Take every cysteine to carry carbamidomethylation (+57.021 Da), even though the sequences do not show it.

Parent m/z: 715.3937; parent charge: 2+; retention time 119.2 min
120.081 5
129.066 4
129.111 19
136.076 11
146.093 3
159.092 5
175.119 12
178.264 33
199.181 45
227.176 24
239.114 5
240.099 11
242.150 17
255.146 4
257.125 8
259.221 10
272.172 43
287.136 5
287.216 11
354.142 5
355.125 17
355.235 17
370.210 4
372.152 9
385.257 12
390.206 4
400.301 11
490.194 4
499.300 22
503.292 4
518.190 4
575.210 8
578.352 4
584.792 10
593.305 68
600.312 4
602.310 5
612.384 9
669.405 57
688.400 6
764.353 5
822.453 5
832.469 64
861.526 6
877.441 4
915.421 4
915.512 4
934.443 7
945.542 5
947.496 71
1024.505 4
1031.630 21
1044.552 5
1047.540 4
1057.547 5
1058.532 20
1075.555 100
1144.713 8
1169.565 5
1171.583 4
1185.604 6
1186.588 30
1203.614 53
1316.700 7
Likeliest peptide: ILQQDYGLNLPR
Assignment confidence: near certain
Close rivals: none in contention
Modified residues: none
Molecular formula: C64H104N18O19
Calculated monoisotopic mass: 1428.7725 Da
Share of listed intensity explained: 72%
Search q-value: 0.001
Protein: 2-isopropylmalate synthase (leuA2, Q2K5Q2)
Taxon: Rhizobium etli
Measured neutral mass: 1428.773 Da
Termini: one end was not made by the enzyme
Residues the ladder does not order: none
Assigned peaks:
| m/z | ion |
|---|---|
| 136.076 | imm. Y |
| 175.119 | y1 |
| 199.181 | a2 |
| 227.176 | b2 |
| 242.150 | LQ internal |
| 255.146 | y2-NH3 |
| 257.125 | QQ internal |
| 272.172 | y2 |
| 355.235 | b3 |
| 370.210 | LQQ internal |
| 372.152 | QQD internal |
| 385.257 | y3 |
| 499.300 | y4 |
| 593.305 | y10-H2O^2 |
| 602.310 | y10^2 |
| 612.384 | y5 |
| 669.405 | y6 |
| 832.469 | y7 |
| 947.496 | y8 |
| 1057.547 | y9-H2O |
| 1058.532 | y9-NH3 |
| 1075.555 | y9 |
| 1185.604 | y10-H2O |
| 1186.588 | y10-NH3 |
| 1203.614 | y10 |
| 1316.700 | y11 |

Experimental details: Sample from Rhizobium etli CFN 42. The sample: strain: CFN42; material: free-living cells; setting: free-living culture; time: 6 h growth; medium: minimal medium with ammonium chloride and succinate. Digested with trypsin. Precursors were fragmented using HCD; instrument: LTQ.